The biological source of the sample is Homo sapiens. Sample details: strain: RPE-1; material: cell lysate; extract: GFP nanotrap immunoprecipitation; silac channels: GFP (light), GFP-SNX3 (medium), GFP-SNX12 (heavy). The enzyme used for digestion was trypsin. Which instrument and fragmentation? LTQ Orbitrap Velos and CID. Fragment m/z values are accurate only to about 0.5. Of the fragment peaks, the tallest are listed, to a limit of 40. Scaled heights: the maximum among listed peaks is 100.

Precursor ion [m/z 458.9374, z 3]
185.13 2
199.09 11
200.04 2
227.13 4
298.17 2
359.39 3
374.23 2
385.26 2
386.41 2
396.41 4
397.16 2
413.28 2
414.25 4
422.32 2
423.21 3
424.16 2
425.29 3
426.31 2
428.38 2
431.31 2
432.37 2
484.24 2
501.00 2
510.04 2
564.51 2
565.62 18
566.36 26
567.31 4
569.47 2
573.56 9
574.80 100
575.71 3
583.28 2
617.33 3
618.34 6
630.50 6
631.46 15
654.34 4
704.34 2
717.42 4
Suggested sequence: LIEEVHAVVTVR[+10.0083] (99%)
Modified residues: a heavy SILAC label on R12 | Precursor error: -0.2 ppm | Share of listed intensity explained: 52% | From protein: AP-2 complex subunit sigma (AP2S1, P53680) | Location: 31-42 | Organism: Homo sapiens | Observed mass: 1373.790 Da
Fragment assignments: 185.13 y1 | 385.26 y3 | 484.24 y4 | 583.28 y5 | 654.34 y6 | 574.80 y10++ | 631.46 y11++ | 227.13 b2 | 199.09 a2